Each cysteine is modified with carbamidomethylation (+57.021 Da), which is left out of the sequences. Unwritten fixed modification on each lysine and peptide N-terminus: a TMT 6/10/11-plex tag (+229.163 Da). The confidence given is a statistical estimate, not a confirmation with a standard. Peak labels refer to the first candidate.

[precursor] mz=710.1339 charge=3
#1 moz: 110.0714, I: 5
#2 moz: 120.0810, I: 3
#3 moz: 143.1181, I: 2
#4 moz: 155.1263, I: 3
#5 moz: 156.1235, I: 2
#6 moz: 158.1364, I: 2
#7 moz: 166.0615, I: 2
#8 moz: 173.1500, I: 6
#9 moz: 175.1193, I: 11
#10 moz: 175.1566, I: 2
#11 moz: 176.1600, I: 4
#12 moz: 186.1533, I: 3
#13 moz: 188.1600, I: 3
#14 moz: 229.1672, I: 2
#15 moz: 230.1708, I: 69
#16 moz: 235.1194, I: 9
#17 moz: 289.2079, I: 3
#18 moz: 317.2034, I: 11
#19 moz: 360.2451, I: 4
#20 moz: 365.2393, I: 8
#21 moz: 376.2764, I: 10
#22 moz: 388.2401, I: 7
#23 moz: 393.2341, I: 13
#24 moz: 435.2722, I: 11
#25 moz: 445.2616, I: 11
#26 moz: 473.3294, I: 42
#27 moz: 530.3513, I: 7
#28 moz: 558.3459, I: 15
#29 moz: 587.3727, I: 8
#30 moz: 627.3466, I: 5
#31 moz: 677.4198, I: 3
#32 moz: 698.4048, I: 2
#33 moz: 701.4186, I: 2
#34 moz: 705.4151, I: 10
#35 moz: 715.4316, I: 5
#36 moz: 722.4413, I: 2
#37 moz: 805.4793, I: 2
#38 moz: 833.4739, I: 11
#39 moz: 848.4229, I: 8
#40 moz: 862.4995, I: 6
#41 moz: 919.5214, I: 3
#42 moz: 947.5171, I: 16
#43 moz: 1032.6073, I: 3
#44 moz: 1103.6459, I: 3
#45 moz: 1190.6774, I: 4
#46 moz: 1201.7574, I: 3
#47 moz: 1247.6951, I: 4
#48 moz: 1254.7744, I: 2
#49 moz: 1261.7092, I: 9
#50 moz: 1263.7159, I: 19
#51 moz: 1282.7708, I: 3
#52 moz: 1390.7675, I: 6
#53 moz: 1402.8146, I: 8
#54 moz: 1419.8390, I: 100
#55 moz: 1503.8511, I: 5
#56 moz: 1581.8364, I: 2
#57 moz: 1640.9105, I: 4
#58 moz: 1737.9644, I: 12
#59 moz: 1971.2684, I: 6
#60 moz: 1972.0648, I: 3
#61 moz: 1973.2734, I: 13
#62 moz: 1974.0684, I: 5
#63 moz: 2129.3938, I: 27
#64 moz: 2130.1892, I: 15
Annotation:
230.17  whole tag
376.28  y1+
1201.76  y6+
Rank 1: GLGLKPEKLEK 60%

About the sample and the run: The sample originates from Homo sapiens. Conditions of this sample: strain: iPSC line with NKX2-1 GFP and SFTPC tdTomato reporters; material: iPSC-derived alveolar epithelial type 2 cells; genotype: doxycycline-inducible KRAS G12D in AAVS1; extract: whole proteome; tmt mix: doxycycline vs vehicle. Proteins were proteolysed with trypsin. The instrument used was Q Exactive HF-X. These are deconvoluted peaks, so an ion of higher charge, the precursor included, can appear at its 1+ m/z.